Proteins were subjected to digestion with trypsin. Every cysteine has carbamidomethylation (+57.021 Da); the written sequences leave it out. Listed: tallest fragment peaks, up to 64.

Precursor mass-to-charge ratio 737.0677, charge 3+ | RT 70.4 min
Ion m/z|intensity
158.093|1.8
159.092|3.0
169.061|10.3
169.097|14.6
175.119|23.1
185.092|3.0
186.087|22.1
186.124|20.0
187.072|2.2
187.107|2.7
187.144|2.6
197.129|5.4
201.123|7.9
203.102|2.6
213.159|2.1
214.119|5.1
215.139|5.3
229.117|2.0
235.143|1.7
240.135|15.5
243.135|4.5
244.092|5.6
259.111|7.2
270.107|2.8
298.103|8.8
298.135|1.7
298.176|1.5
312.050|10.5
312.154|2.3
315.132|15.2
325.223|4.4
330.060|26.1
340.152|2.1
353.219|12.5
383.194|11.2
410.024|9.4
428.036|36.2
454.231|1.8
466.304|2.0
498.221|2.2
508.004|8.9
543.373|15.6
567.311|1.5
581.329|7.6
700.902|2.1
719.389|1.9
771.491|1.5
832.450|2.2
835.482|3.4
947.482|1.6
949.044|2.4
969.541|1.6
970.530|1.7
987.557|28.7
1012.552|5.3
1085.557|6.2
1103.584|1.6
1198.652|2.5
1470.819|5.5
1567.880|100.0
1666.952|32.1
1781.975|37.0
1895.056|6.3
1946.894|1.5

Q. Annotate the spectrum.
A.
y(1) +R 175.119
y(4) +VLR 543.373
y(6) +ID 771.491
y(8) +SE 987.557
y(13) 1470.819
y(14) +P 1567.880
y(15) +V 1666.952
y(16) +D 1781.975
y(17) +I 1895.056
y(18)++ +E 1012.552
b(2) +AN 186.087
b(3) +E 315.132
y(8)-H2O 969.541
y(8)-NH3 970.530
y(9)-NH3 1085.557
y(10)-NH3 1198.652
b(2)-NH3 169.061
b(3)-NH3 298.103
a(2) 158.093
internal PA 169.097
internal VP 197.129
internal ID-CO 201.123
internal VL 213.159
internal EI-CO 215.139
internal ID 229.117
internal PAA 240.135
internal EI 243.135
internal NE 244.092
internal DVP 312.154
internal PAAL 353.219
internal DVPA 383.194
internal PAALI 466.304
internal PAALID 581.329

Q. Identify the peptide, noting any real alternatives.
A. ANEIDVPAALIDSEIDVLRR
Est. probability: 99%

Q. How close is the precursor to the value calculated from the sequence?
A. The error is +2.8 ppm relative to the theoretical m/z of 737.0656.

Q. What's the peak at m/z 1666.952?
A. m/z: 1666.952 | Ion: y(15) | Description: the last 15 residues (VPAALIDSEIDVLRR), charge 1+